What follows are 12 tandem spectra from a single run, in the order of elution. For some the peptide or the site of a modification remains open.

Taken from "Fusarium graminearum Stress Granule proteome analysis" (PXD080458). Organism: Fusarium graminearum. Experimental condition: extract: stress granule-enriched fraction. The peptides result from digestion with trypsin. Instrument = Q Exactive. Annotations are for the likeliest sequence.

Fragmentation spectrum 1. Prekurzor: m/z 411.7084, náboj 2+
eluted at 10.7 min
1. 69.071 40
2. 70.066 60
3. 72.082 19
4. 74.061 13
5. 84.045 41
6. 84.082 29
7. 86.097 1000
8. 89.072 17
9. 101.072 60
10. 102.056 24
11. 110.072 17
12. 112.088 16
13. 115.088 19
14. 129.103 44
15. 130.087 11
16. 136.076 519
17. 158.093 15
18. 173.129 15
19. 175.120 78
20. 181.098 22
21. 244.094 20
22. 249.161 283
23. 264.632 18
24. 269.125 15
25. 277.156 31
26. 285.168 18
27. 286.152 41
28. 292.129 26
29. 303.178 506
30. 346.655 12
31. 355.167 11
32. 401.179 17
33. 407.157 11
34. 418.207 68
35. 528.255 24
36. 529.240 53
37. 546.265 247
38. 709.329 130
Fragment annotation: 84.05 is immonium Q-NH3 | 86.10 is immonium L/I | 101.07 is immonium Q | 112.09 is immonium R-NH3 | 158.09 is y1-NH3 | 175.12 is y1 | 285.17 is y2-H2O | 286.15 is y2-NH3 | 292.13 is b3 | 303.18 is y2 | 407.16 is b4
Likeliest peptide: SGFDIQR
Chance of being right: 55%
Precursor neutral mass: 821.402 Da

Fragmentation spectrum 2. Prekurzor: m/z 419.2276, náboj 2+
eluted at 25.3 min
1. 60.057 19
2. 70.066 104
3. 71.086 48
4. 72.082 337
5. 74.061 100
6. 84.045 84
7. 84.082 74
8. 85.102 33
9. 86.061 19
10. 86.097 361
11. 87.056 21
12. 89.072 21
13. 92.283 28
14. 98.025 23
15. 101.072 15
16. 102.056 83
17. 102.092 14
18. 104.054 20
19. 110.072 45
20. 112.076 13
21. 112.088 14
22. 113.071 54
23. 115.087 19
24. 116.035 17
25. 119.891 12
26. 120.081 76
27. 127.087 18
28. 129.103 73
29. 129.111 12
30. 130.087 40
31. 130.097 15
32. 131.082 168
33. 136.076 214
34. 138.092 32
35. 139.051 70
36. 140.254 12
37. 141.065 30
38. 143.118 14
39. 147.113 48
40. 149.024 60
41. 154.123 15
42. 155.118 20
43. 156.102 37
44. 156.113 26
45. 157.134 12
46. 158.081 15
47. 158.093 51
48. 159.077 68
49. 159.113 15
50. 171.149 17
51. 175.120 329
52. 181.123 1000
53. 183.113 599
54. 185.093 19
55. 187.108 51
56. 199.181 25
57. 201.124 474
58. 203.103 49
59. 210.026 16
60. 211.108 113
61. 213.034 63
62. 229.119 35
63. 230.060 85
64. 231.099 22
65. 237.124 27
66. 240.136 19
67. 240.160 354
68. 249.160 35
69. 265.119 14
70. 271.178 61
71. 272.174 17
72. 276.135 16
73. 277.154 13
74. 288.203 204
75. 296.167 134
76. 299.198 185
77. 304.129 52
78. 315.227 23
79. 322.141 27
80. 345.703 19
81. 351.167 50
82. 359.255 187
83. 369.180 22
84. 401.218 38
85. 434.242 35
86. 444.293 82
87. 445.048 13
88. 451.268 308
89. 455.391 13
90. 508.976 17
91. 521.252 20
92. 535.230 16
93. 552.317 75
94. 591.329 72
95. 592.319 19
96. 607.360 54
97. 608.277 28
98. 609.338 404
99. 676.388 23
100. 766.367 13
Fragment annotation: 72.08 is immonium V | 74.06 is immonium T | 84.05 is immonium E-H2O | 86.10 is immonium L/I | 102.06 is a1 | 112.09 is immonium R-NH3 | 131.08 is internal GT-CO | 136.08 is immonium Y | 141.07 is internal GT-H2O | 158.09 is y1-NH3 | 159.08 is internal GT | 175.12 is y1 | 201.12 is a2 | 211.11 is b2-H2O | 229.12 is b2 | 237.12 is internal TY-CO | 249.16 is internal YL-CO | 265.12 is internal TY | 271.18 is y2-NH3 | 277.15 is internal YL | 288.20 is y2 | 296.17 is y5-H2O++ | 304.13 is internal GTY-H2O | 322.14 is internal GTY | 345.70 is y6-H2O++ | 369.18 is b4-H2O | 434.24 is y3-NH3 | 451.27 is y3 | 552.32 is y4 | 591.33 is y5-H2O | 609.34 is y5
Likeliest peptide: EVGTYLR
Chance of being right: 90%
Molecular formula: C37H60N10O12
Bonds covered: 5 of 6
Source protein: Large ribosomal subunit protein mL49 (FUG_LOCUS356034, A0A2H3FUS0)
Precursor neutral mass: 836.441 Da

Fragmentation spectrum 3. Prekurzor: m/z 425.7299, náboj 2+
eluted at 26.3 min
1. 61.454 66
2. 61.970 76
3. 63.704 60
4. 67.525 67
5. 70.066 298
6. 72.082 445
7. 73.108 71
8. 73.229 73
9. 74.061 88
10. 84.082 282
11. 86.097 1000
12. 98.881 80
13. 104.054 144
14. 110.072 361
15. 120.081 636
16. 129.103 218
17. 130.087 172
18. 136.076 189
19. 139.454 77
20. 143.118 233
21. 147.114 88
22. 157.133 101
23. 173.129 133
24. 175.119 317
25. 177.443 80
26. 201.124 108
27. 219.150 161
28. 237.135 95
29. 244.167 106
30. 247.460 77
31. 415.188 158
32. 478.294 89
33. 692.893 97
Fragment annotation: nothing assigned
Likeliest peptide: none found
Precursor neutral mass: 849.445 Da

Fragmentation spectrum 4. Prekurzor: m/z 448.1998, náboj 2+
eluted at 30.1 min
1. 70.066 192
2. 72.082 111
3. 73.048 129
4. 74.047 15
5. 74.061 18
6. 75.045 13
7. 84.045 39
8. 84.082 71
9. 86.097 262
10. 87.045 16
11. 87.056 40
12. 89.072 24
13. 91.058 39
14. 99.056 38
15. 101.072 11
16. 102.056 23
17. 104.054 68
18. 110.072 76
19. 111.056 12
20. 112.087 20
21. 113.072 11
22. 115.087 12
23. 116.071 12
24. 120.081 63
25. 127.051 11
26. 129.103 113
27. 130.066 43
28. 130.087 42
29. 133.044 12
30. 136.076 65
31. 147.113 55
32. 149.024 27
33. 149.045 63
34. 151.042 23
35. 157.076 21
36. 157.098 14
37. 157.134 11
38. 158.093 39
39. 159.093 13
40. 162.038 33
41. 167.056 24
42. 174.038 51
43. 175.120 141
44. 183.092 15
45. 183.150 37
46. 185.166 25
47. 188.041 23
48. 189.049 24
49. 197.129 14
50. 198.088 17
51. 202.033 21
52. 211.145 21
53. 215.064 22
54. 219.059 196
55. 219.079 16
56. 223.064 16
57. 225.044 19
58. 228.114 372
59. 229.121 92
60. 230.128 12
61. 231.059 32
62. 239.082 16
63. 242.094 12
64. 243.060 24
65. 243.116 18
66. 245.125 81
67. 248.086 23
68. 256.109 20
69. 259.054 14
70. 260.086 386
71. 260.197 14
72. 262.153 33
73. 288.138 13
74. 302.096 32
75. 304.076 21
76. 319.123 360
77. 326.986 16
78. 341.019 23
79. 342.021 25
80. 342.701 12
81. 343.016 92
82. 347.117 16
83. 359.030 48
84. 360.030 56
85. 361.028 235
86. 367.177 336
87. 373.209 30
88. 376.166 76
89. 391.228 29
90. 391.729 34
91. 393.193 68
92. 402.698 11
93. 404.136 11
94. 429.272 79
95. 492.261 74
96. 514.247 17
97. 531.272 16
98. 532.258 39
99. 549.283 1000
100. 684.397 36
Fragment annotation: nothing assigned
Likeliest peptide: no reliable match
Precursor neutral mass: 894.385 Da

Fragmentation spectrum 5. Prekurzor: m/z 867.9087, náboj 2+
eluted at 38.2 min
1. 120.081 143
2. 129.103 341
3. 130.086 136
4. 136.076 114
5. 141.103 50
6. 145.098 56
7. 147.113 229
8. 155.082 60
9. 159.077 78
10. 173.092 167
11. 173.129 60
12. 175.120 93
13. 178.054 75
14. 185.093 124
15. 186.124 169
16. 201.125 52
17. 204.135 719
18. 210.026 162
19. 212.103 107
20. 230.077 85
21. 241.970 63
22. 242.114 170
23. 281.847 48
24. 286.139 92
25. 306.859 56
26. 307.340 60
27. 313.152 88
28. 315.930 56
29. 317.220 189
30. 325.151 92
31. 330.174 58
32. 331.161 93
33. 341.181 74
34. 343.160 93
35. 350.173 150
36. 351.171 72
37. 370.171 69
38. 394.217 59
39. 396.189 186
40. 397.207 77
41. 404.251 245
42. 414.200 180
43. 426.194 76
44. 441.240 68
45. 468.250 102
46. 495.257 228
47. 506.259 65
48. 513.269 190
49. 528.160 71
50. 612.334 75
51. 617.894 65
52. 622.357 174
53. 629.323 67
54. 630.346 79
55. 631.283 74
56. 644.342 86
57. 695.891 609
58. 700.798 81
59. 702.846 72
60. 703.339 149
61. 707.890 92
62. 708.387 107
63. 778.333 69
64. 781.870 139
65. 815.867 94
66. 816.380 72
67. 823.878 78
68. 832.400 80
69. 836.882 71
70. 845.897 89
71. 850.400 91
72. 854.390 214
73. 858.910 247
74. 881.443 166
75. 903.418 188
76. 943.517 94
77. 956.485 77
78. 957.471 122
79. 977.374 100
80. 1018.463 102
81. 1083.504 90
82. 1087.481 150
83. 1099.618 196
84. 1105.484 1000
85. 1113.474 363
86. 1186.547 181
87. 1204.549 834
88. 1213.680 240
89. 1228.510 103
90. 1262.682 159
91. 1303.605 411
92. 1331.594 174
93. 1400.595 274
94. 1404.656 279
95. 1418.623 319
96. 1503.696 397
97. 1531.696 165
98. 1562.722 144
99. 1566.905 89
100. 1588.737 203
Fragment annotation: nothing assigned
Likeliest peptide: unidentified
Precursor neutral mass: 1733.803 Da

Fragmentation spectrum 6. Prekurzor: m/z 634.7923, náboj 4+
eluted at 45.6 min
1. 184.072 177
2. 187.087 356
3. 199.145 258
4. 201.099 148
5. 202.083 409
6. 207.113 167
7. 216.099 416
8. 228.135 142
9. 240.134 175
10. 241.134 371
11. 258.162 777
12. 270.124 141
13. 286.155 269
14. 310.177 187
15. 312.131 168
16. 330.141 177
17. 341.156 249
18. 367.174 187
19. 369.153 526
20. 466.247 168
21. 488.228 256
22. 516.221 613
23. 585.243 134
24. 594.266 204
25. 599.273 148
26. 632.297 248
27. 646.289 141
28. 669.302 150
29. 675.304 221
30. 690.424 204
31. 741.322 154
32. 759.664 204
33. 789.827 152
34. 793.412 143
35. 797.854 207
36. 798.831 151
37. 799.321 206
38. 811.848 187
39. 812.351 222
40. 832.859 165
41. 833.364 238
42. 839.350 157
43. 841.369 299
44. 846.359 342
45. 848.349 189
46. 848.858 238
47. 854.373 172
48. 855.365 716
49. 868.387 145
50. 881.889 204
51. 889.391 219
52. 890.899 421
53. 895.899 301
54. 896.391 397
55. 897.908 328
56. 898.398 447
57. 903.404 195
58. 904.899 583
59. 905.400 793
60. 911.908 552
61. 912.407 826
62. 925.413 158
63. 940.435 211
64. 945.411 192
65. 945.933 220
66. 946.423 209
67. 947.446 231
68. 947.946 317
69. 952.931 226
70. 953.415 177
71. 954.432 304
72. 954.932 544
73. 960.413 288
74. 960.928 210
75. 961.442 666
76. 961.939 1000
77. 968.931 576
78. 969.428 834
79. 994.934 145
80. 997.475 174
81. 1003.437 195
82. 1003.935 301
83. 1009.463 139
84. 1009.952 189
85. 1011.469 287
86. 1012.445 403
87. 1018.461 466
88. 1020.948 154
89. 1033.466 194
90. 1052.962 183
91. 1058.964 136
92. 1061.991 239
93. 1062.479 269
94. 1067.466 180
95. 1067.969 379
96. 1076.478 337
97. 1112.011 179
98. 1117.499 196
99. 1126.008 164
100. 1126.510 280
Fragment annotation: nothing assigned
Likeliest peptide: no confident match
Precursor neutral mass: 2535.140 Da

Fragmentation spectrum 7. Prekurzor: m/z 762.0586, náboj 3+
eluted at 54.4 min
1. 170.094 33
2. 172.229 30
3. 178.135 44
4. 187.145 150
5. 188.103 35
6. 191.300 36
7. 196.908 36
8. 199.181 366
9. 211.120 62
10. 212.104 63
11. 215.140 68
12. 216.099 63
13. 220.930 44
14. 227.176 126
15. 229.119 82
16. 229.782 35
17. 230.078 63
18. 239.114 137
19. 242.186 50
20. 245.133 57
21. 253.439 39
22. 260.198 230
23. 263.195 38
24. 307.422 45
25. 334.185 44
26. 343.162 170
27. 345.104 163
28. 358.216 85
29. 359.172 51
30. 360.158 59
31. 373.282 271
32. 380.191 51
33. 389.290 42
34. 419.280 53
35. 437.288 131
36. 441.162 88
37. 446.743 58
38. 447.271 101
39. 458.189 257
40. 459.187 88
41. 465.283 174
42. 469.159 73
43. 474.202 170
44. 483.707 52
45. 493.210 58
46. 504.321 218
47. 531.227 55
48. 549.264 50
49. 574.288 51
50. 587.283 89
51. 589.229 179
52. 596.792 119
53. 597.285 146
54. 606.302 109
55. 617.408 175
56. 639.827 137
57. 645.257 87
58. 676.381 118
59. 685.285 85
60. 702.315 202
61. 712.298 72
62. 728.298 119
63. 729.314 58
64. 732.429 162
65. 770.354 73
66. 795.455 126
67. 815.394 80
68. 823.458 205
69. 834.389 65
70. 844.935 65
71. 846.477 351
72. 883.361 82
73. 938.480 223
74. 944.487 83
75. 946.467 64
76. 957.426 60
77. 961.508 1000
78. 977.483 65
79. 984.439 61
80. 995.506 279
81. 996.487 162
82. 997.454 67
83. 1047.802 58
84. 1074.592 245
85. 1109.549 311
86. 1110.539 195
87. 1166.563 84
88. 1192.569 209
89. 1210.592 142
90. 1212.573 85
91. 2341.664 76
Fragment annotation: nothing assigned
Likeliest peptide: no peptide assigned
Precursor neutral mass: 2283.154 Da

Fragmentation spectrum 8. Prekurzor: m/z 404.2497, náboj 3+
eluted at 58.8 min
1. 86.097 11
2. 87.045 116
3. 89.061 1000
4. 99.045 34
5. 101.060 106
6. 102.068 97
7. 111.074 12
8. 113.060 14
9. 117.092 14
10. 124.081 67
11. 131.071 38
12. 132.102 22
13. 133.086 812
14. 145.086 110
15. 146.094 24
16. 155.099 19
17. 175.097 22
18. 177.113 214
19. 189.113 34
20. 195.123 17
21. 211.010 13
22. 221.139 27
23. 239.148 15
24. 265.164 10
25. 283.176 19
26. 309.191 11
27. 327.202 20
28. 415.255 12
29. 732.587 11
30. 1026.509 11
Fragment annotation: nothing assigned
Likeliest peptide: unknown
Precursor neutral mass: 1209.727 Da

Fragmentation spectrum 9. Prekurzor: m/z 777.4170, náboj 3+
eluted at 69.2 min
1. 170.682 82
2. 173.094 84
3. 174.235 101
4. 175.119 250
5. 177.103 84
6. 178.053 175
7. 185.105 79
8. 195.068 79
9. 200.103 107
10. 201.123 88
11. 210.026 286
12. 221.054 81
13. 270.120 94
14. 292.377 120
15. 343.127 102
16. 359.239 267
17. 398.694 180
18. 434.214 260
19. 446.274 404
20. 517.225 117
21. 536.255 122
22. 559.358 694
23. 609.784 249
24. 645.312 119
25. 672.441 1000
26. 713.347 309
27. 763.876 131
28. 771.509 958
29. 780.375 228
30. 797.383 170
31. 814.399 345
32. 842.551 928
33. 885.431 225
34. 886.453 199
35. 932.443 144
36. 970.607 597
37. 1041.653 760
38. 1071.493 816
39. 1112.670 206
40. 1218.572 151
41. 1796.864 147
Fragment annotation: 175.12 is y1 | 446.27 is y4 | 559.36 is y5 | 672.44 is y6 | 886.45 is b15++
Likeliest peptide: [Acetyl]-MDSIQLHFQAQLGFLIAISR
Chance of being right: 60%
Precursor neutral mass: 2329.229 Da

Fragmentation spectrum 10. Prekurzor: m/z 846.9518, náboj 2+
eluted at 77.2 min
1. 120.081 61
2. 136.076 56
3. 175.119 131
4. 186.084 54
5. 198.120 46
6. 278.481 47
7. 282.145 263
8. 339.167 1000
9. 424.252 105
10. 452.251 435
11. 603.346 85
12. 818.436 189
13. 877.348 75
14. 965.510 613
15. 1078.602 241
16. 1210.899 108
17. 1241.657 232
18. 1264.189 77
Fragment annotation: nothing assigned
Likeliest peptide: none found
Precursor neutral mass: 1691.889 Da

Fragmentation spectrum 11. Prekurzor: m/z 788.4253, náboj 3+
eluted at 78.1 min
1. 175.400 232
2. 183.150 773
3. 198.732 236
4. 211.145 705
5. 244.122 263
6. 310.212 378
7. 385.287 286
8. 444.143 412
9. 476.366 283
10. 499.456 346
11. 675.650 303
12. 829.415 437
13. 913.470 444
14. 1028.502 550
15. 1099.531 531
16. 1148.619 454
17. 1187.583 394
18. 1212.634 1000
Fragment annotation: 310.21 is internal VPI | 913.47 is y8 | 1028.50 is y9 | 1099.53 is y10 | 1148.62 is y11-CH4SO | 1212.63 is y11
Likeliest peptide: AVPIVEGMAALVIADAIM[Oxidation]AQHAR
Chance of being right: 60%
Precursor neutral mass: 2362.254 Da

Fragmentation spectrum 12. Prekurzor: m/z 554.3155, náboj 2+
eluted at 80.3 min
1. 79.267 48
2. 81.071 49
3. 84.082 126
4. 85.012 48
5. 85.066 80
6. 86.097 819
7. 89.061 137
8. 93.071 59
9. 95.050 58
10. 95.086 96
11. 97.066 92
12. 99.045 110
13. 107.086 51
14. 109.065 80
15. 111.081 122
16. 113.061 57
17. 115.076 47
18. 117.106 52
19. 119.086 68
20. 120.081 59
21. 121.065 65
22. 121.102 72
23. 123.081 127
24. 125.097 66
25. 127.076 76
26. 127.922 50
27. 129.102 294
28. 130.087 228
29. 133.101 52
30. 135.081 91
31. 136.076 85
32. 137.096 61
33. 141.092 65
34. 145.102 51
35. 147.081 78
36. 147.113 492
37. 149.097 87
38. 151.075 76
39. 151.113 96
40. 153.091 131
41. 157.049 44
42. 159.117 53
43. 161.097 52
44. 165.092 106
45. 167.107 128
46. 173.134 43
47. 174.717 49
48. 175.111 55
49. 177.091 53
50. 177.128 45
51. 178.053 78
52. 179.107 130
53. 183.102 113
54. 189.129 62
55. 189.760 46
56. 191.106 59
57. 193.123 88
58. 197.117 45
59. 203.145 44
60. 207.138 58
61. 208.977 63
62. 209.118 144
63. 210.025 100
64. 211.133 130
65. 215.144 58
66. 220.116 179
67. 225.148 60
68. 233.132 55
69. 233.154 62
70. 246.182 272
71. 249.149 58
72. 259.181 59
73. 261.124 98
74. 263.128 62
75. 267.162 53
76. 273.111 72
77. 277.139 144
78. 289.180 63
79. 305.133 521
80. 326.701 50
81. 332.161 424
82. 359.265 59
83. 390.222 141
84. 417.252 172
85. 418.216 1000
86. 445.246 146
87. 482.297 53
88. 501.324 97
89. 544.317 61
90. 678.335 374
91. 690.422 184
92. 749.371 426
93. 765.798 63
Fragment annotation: nothing assigned
Likeliest peptide: not identified
Precursor neutral mass: 1106.616 Da